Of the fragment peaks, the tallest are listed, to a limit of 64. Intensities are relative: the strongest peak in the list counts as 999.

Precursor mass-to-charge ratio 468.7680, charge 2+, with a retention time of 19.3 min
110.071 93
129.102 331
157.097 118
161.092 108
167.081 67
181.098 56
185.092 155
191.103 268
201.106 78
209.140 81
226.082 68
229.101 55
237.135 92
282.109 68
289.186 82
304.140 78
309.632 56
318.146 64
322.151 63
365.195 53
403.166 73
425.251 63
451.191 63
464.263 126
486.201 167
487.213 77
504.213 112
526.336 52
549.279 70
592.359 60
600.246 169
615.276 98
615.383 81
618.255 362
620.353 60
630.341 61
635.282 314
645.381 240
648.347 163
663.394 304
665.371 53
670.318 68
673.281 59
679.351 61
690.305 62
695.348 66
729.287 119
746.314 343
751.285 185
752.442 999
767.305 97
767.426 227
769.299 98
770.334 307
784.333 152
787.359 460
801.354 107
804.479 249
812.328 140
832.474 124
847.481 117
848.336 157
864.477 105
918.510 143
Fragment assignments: {"y2": 161.092, "y3": 289.186, "y6": 615.383, "y7": 752.442, "y8++": 425.251, "b2": 185.092, "b3": 322.151, "b5": 549.279, "b6": 648.347, "b8": 847.481, "y8-NH3": 832.474, "b2-H2O": 167.081, "b3-H2O": 304.140, "b6-H2O": 630.341, "a2": 157.097, "a6": 620.353, "internal-HVQ": 365.195, "internal-HVQV": 464.263, "immonium H": 110.071}
Match: SPHVQVKAA
Confidence: 99%
Modifications: none | Formula: C41H69N13O12 | Error: +2.8 ppm | Share of listed intensity explained: 29% | Cleavages seen: 7 of 8 | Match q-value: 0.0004 | Precursor neutral mass: 935.521 Da

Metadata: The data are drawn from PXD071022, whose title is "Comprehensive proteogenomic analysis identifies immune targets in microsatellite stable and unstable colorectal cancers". Taxon: Homo sapiens. Experimental condition: material: primary tumor tissue (large intestine); clinical group: mucinous adenocarcinoma; extract: HLA class I peptides (W6/32 immunoprecipitation). Keep in mind that nobody digested this sample with a protease before measuring it. Recorded on Orbitrap Ascend.